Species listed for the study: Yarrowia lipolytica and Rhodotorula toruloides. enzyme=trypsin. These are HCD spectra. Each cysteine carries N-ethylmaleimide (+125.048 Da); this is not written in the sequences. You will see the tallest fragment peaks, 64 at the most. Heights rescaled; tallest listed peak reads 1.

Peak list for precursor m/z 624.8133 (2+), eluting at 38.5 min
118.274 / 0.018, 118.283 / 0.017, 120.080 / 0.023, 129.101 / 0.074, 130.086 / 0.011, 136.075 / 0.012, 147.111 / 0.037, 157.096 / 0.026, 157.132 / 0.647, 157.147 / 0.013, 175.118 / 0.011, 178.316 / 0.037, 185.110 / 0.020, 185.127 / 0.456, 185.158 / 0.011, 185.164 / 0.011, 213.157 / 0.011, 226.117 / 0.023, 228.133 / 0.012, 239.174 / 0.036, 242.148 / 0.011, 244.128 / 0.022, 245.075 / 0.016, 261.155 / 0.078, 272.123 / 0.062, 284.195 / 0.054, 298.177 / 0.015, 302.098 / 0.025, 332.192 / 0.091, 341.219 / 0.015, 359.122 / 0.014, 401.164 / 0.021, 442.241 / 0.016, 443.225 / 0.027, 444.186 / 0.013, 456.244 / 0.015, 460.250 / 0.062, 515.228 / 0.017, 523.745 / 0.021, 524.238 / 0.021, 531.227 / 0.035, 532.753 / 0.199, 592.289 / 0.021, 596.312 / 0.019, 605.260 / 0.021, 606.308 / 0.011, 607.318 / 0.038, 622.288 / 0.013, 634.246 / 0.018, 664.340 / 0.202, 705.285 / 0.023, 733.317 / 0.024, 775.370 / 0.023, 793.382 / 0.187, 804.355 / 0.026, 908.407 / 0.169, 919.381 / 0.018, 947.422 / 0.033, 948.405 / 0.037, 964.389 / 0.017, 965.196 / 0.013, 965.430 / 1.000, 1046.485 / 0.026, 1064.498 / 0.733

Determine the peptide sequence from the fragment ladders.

The precursor m/z of 624.8133 at charge 2+ translates to a neutral mass of 1247.612 Da.

Take water plus a proton (19.018) as the start and read the y series from the C-terminus:
y1 147.111: +128.093 = K
y2 261.155: +114.044 = N
y3 332.192: +71.037 = A
y4 460.250: +128.058 = Q
y5 607.318: +147.068 = F
y6 664.340: +57.022 = G
y7 793.382: +129.042 = E
y8 908.407: +115.025 = D
y9 965.430: +57.023 = G
y10 1064.498: +99.068 = V
From the last y ion up to MH+: 184.12 = a gap that fits A + L/I (order open)

Beginning at a proton (1.007), read the b ions from the N-terminus:
b2 185.127: +184.120 = a gap that fits A + L/I (order open)
b3 284.195: +99.068 = V
b4 341.219: +57.024 = G
b5 456.244: +115.025 = D

Combined: (184.120 Da)VGDEGFQANK. These steps give only the mass of each gap.

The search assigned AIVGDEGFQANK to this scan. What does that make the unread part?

184.120 = AI (calculated 184.121)
The peptide's calculated mass is 1247.615 Da.

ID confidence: 0.99
Ions assigned: 120.080 is immonium F, 129.101 is y1-H2O+, 130.086 is y1-NH3+, 147.111 is y1+, 157.096 is int VG, 157.132 is a2+, 185.127 is b2+, 185.164 is int IV-CO, 213.157 is int IV, 244.128 is y2-NH3+, 245.075 is int DE, 261.155 is y2+, 272.123 is int VGD, 284.195 is b3+, 302.098 is int GDE, 332.192 is y3+, 341.219 is b4+, 401.164 is int VGDE, 442.241 is y4-H2O+, 443.225 is y4-NH3+, 456.244 is b5+, 460.250 is y4+, 523.745 is y10-H2O++, 524.238 is y10-NH3++, 532.753 is y10++, 607.318 is y5+, 664.340 is y6+, 775.370 is y7-H2O+, 793.382 is y7+, 908.407 is y8+, 947.422 is y9-H2O+, 948.405 is y9-NH3+, 965.430 is y9+, 1046.485 is y10-H2O+, 1064.498 is y10+